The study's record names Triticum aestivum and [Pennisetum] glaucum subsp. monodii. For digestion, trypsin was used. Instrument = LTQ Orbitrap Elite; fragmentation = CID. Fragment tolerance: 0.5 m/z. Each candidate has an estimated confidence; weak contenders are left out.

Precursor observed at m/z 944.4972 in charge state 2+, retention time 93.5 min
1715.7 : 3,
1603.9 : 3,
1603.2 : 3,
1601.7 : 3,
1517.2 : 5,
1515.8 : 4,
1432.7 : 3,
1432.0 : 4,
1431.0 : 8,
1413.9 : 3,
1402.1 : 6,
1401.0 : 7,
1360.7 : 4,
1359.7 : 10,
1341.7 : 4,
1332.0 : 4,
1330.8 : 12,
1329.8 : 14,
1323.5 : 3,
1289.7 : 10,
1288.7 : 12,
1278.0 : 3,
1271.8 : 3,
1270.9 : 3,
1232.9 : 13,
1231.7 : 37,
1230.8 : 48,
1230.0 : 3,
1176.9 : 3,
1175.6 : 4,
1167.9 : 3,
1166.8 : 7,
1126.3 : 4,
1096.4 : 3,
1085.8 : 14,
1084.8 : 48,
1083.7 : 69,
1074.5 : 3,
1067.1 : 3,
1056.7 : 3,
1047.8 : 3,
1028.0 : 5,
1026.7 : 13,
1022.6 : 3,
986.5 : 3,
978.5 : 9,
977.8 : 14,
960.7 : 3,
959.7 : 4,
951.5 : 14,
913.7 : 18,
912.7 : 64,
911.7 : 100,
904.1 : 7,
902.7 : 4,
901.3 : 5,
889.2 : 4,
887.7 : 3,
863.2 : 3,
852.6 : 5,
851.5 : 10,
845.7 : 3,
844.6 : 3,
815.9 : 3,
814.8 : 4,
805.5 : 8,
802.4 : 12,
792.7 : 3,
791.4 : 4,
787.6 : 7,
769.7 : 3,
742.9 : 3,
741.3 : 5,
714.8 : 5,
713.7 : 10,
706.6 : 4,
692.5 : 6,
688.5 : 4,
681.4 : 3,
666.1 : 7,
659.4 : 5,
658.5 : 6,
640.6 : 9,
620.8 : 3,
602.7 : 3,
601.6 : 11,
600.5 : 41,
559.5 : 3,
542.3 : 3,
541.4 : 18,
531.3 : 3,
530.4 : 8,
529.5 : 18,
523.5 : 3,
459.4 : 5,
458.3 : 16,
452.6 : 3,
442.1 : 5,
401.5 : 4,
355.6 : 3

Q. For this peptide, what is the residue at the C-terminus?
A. Arginine, symbol R.

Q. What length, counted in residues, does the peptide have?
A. 19 amino acid residues.

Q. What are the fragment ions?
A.
- y3 +LLR, 401.5
- y4 +G, 458.3
- y5 +A, 529.5
- y6 +A, 600.5
- y7 +L, 713.7
- y9 +PT, 911.7
- y10 +D, 1026.7
- y11 +G, 1083.7
- y12 +M[+15.9949], 1230.8
- y13 +V, 1329.8
- y15 +DA, 1515.8
- y16++ +S, 802.4
- y17++ +V, 851.5
- b6, 559.5
- b7 +V, 658.5
- b8 +M[+15.9949], 805.5
- b11 +GDP, 1074.5
- b12 +T, 1175.6
- b13 +L, 1288.7
- b14 +A, 1359.7
- b15 +A, 1431.0
- b6-H2O, 541.4
- b8-H2O, 787.6
- b9-H2O, 844.6
- b14-H2O, 1341.7
- y4 13C, 459.4
- y5 13C, 530.4
- b6-H2O 13C, 542.3
- y6 13C, 601.6
- y7 13C, 714.8
- y9 13C, 912.7
- y11 13C, 1084.8
- y12 13C, 1231.7
- b13 13C, 1289.7
- y13 13C, 1330.8
- b14 13C, 1360.7
- b15 13C, 1432.0

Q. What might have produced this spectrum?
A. SVVSDAVM[+15.9949]GDPTLAAGLLR
Confidence: almost certain

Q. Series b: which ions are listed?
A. b6, b7, b8, b11, b12, b13, b14 and b15.

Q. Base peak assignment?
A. It is y9 at m/z 911.7: the last 9 residues (PTLAAGLLR), charge 1+.